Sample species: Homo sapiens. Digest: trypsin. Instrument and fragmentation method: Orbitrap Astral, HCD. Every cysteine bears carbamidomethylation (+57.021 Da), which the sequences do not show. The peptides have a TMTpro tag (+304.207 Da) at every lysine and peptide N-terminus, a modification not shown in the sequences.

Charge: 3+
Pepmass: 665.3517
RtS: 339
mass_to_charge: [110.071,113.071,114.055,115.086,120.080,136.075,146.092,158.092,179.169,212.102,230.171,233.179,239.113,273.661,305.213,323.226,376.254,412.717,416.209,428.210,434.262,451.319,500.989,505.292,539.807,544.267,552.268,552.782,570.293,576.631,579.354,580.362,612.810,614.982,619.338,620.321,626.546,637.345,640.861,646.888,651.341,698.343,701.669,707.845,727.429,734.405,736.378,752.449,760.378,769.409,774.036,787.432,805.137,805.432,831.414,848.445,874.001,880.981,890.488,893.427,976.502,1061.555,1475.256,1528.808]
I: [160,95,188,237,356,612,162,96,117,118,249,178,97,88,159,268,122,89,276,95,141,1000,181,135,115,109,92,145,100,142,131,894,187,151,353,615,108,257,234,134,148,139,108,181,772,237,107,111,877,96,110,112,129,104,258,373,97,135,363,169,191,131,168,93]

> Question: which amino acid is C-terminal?
It is lysine (K).

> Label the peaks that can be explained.
y1 at 451.319 | y2 at 580.362 | y3 at 727.429 | y4 at 890.488 | b1 at 434.262 | b2 at 505.292 | b3 at 620.321 | b5 at 848.445 | b6 at 976.502 | b7^2 at 552.782 | b9^2 at 707.845 | y9-18^2 at 736.378 | b4-17 at 760.378 | b5-17 at 831.414 | b5-17^2 at 416.209 | b7-17^2 at 544.267 | Imm-F at 120.080 | Imm-Y at 136.075 | tag ion at 305.213

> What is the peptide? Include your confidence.
EADR[Deamidated]AQQYFEK
Confidence: fairly confident, 90%

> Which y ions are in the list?
y1, y2, y3 and y4.

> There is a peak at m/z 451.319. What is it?
Ion y1 is the peak at m/z 451.319: the last residue (K), charge 1+.

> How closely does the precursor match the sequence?
Compared with the calculated m/z (665.3540), the error amounts to -3.5 ppm.

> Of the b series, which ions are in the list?
b1, b2, b3, b5, b6, b7 and b9.